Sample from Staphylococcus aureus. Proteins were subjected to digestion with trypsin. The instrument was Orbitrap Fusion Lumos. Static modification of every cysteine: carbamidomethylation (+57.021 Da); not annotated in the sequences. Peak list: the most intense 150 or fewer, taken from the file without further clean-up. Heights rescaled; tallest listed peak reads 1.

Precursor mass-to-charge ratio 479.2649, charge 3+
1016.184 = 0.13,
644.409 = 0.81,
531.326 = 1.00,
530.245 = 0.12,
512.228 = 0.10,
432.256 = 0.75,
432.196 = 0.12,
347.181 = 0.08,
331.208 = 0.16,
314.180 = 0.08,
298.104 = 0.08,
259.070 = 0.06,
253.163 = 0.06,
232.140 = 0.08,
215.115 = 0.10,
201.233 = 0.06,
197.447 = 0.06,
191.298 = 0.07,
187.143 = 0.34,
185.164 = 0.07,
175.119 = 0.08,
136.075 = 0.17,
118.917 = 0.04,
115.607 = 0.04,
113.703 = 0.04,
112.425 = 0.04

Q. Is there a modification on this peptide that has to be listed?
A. No reportable modification.

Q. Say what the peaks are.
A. 175.12 (y1) | 232.14 (y2) | 331.21 (y3) | 432.26 (y4) | 531.33 (y5) | 644.41 (y6) | 530.25 (b5) | 215.12 (y2-NH3) | 314.18 (y3-NH3) | 187.14 (a2) | 136.08 (imm Y)

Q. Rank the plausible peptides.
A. TIEADYVLVTVGR
Conf.: very high, 99%

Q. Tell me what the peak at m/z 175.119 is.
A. m/z 175.119: y1, the last residue (R), charge 1+.

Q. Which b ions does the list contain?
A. b5.

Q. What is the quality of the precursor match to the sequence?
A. The calculated m/z equals 479.2646; accordingly, the error equals +0.7 ppm.

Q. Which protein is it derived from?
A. Dihydrolipoyl dehydrogenase (pdhD, P0A0E8), residues 262 to 274; the same sequence is also encoded elsewhere (other genes: 3).